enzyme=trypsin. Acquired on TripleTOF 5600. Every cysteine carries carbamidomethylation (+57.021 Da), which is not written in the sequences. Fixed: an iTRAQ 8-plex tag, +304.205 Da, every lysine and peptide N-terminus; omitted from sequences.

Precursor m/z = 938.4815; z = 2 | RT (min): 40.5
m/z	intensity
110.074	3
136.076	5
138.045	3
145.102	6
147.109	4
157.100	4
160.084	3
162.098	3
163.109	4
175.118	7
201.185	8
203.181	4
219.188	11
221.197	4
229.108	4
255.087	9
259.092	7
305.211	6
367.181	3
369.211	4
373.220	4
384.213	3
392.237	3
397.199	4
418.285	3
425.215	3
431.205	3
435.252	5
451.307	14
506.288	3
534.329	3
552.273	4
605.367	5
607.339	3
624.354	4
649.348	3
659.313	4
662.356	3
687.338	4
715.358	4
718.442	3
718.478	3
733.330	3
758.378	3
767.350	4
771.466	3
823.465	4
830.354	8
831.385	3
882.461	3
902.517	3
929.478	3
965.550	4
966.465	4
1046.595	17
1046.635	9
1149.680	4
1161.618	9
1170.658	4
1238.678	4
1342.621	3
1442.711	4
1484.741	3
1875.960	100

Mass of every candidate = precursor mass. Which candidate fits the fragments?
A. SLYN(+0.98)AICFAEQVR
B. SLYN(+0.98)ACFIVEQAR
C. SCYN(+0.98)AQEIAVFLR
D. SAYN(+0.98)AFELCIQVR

(C)
Count of matched b and y ions: 2 for A, 2 for B, 7 for C and 2 for D.

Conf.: 99%
Fragment assignments: 136.076 -> immonium Y; 175.118 -> y1; 305.211 -> tag ion; 392.237 -> b1; 534.329 -> y4; 552.273 -> b2; 605.367 -> y5; 687.338 -> a3; 830.354 -> b4; 929.478 -> precursor-H2O^2+; 1046.595 -> y9; 1161.618 -> y10; 1342.621 -> b9